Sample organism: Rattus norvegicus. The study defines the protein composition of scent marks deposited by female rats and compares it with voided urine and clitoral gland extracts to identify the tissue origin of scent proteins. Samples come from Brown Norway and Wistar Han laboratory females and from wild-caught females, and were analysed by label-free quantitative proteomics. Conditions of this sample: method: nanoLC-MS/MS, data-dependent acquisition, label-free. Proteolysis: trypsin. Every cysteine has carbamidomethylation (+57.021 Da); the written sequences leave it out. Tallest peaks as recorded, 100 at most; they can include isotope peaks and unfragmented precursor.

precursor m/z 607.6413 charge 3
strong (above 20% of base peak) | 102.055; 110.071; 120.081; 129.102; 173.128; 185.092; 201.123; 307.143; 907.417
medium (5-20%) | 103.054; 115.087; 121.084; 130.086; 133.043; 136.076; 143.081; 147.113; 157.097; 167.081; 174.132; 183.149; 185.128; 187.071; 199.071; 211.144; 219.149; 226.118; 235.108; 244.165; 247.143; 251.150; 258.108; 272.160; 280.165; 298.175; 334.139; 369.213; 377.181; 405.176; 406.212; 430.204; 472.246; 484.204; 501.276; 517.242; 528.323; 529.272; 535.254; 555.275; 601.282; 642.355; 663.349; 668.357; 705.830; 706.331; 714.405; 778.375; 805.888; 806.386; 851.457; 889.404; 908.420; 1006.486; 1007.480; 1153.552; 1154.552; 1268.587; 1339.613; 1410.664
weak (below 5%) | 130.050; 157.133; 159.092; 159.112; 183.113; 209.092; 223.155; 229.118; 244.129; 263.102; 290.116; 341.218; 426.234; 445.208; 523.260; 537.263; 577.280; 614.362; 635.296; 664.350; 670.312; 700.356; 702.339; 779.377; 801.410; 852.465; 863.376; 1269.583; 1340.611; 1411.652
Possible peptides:
- LPSIAADFVEDKEVCK (0.99)
Modifications: only the fixed ones
Calculated mass: 1819.9026 Da
Error: -0.3 ppm
Intensity explained: 78%
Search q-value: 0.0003
Species: Rattus norvegicus
Measured neutral mass: 1819.902 Da
Cleavage: one end was not made by the enzyme
Residues whose order the peaks leave open: L1-P2
Fragment assignments: 120.081 immonium F, 173.128 internal SI-CO, 129.102 y1-H2O, 185.092 internal PS, 201.123 internal SI, 307.143 y2, 907.417 y7, 102.055 immonium E, 157.097 internal PS-CO, 147.113 y1, 258.108 internal AAD, 663.349 y5, 167.081 internal PS-H2O, 778.375 y6, 183.149 a2, 298.175 b3, 130.086 y1-NH3, 1006.486 y8, 272.160 internal SIA, 211.144 b2, 280.165 b3-H2O, 406.212 y3, 535.254 y4, 908.420 y7 iso1, 555.275 internal PSIAAD, 705.830 y12++, 133.043 immonium C(cam), 1153.552 y9, 143.081 internal AA, 1339.613 y11, 369.213 internal PSIA, 115.087 internal AA-CO, 121.084 immonium F iso1, 1410.664 y12, 1268.587 y10, 334.139 internal ADF, 517.242 y4-H2O, 185.128 internal IA, 1007.480 y8 iso1, 889.404 y7-H2O, 235.108 internal DF-CO, 219.149 internal FV-CO, 806.386 y14++ iso1, 187.071 internal AD, 706.331 y12++ iso1, 174.132 internal SI-CO iso1, 805.888 y14++, 668.357 b7, 247.143 internal FV, 1154.552 y9 iso1, 405.176 internal AADF, 244.129 internal DK, 263.102 internal DF, 577.280 y9++, 779.377 y6 iso1, 1340.611 y11 iso1, 664.350 y5 iso1, 1269.583 y10 iso1, 157.133 internal IA-CO, 445.208 y7-H2O++, 183.113 internal SI-H2O, 670.312 y11++, 290.116 y2-NH3, 229.118 internal VE